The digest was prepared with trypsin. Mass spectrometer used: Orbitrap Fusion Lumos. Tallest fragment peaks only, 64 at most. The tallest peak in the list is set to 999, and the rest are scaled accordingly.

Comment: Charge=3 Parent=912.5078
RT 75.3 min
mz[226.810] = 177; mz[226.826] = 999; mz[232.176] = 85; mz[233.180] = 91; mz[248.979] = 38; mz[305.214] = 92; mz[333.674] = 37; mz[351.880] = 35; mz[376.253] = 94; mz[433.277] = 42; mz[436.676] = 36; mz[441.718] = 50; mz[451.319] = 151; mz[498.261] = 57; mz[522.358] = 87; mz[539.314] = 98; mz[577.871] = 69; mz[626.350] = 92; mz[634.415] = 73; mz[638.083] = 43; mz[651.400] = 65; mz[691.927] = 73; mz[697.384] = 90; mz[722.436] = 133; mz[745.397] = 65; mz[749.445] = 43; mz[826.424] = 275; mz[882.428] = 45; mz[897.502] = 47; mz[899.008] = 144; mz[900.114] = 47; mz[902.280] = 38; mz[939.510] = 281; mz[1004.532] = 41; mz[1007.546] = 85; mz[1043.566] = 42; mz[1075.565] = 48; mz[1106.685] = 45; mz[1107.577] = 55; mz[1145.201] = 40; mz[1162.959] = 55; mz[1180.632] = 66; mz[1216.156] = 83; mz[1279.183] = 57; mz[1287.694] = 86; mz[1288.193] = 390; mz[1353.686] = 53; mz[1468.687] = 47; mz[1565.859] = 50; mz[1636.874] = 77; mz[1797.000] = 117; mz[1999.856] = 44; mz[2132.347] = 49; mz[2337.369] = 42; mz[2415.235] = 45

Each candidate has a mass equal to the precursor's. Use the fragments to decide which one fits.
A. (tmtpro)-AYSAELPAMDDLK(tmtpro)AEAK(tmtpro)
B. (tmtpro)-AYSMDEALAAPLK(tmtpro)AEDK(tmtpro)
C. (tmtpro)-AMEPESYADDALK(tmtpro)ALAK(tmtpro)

A

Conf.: 99%
Identified fragments:
tag ion	305.214
b1	376.253
y1	451.319
y2	522.358
b2	539.314
y5++	577.871
b3	626.350
y6++	634.415
y3	651.400
y7++	691.927
b4	697.384
y4	722.436
y8++	749.445
b5	826.424
y11++	899.008
b6	939.510
b13++	1007.546
b15++	1107.577
y16++	1180.632
b10	1353.686
b11	1468.687
y11	1797.000